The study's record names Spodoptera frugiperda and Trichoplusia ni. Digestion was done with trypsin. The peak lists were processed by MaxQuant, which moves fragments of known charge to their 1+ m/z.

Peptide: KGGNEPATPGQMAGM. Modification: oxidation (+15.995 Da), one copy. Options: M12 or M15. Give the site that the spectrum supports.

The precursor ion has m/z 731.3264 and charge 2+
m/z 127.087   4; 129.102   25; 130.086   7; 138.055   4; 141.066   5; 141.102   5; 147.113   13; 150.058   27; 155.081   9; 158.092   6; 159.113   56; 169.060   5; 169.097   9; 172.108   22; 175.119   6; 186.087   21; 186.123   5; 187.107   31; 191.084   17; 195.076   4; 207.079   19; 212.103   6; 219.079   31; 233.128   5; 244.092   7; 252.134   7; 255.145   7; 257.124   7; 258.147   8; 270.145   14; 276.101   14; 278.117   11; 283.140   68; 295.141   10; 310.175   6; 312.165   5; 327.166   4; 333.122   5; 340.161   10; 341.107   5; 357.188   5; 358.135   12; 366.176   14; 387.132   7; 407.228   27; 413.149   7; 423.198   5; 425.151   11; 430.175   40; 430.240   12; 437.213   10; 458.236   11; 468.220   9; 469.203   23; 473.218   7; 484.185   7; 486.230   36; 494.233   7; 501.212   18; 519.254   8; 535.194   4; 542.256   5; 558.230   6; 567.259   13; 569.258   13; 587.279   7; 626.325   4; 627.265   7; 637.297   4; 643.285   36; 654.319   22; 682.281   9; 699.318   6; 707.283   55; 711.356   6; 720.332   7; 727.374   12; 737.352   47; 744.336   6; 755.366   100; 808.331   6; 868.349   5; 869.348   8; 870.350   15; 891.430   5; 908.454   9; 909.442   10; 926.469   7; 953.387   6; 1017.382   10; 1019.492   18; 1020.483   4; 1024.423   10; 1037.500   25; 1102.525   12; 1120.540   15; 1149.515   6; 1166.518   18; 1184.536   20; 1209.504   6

The answer is M12, corresponding to KGGNEPATPGQM[Oxidation]AGM. Modification at M12 explains y(1) at 150.058, y(2) at 207.079 and b(12) at 1184.536; modification at M15 does not.

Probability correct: 99%
What each peak is:
b(8)	755.366
internal-PGQ	283.140
y(7)	707.283
b(8)-H2O	737.352
internal-PGQM[Oxidation]	430.175
y(7)-CH4SO	643.285
b(5)	486.230
y(1)	150.058
b(11)	1037.500
b(5)-NH3	469.203
b(7)	654.319
b(12)	1184.536
y(2)	207.079
b(11)-H2O	1019.492
internal-PGQM[Oxidation]A	501.212
b(12)-H2O	1166.518
b(12)-CH4SO	1120.540
internal-M[Oxidation]AG	276.101
internal-PAT	270.145
a(8)	727.374
internal-GGNE	358.135
y(4)	425.151
y(3)	278.117
a(5)	458.236
b(4)-NH3	340.161
b(10)	909.442
b(2)-NH3	169.097
b(5)-H2O	468.220
b(11)++	519.254
internal-PAT-H2O	252.134
y(8)	808.331
internal-PGQM[Oxidation]AG	558.230
y(8)-CH4SO	744.336
b(2)	186.123
internal-GQM[Oxidation]	333.122
b(10)-H2O	891.430
b(4)	357.188
b(7)-NH3	637.297
internal-ATPG	327.166
a(7)	626.325